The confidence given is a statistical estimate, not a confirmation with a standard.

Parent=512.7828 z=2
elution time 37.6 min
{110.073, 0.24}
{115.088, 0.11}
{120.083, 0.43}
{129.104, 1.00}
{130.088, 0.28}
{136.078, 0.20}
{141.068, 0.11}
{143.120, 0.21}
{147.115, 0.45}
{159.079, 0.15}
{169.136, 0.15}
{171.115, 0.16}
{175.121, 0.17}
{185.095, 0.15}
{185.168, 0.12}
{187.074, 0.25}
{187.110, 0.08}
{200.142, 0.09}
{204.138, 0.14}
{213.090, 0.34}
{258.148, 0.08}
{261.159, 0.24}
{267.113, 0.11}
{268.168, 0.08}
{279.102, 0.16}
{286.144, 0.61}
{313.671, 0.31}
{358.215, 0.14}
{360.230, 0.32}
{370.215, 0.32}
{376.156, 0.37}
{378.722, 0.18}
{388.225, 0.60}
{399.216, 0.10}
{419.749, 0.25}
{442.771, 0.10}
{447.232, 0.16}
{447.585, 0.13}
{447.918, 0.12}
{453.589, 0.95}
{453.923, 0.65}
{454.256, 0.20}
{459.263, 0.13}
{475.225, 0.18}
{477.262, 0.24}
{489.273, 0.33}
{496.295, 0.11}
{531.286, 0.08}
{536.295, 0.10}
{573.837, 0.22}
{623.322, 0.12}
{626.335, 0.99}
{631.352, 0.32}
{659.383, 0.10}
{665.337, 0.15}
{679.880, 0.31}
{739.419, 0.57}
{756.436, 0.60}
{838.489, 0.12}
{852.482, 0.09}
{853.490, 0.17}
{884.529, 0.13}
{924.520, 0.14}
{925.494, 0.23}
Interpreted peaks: 110.073 Imm-H | 129.104 y1-H2O | 130.088 y1-NH3 | 147.115 y1 | 159.079 a2 | 187.074 b2 | 187.110 y2-NH3 | 204.138 y2 | 258.148 a3 | 261.159 y3 | 286.144 b3 | 313.671 y6++ | 360.230 y4 | 370.215 y7++ | 419.749 y8++ | 477.262 y9++ | 489.273 y5 | 536.295 b5 | 626.335 y6 | 665.337 b6 | 739.419 y7 | 838.489 y8
What it could be:
  ADVIHEVGGK (almost certain)
Mods: none | Calculated mass: 1023.5349 Da | Mass error: +15.7 ppm | From protein: Probable glycine dehydrogenase (decarboxylating) subunit 2 (gcvPB, A0A2X0QD22) | Organism: Brochothrix thermosphacta | Neutral mass: 1023.551 Da

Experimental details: Sample conditions: material: bacterial cells; medium: meat simulation medium; time: exponential growth phase. The sample was digested using trypsin. For these measurements the instrument was Q Exactive HF-X and fragmentation was done by HCD.